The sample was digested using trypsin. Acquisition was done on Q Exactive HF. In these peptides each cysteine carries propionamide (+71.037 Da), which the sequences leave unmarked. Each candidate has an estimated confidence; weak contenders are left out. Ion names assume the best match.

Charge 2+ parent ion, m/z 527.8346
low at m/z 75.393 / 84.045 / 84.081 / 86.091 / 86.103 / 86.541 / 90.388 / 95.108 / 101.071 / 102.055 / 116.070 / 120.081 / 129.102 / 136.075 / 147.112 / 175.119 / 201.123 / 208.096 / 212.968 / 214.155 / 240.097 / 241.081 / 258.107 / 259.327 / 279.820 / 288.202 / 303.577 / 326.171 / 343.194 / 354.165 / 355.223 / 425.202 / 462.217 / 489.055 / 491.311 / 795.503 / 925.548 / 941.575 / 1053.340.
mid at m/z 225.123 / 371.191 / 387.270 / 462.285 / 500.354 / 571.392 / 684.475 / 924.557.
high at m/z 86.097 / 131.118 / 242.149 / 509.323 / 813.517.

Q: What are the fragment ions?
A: y1 175.119, y2 288.202, y3 387.270, y4 500.354, y5 571.392, y6 684.475, y7 813.517, y8 941.575, b2 242.149, b3 371.191, y7-H2O 795.503, y8-NH3 924.557, y8-H2O++ 462.285, b2-NH3 225.123, b3-NH3 354.165, a2 214.155, a3 343.194, int. QE-H2O 240.097, int. QE 258.107, E-H2O immonium 84.045, L/I immonium 86.097, Q immonium 101.071, E immonium 102.055

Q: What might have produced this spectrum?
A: LQELALVLR 99%

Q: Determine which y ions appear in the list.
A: y1, y2, y3, y4, y5, y6, y7 and y8.

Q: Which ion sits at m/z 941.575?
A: m/z 941.575 corresponds to y8, i.e. the last 8 residues (QELALVLR), charge 1+.

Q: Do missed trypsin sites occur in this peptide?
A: No, none.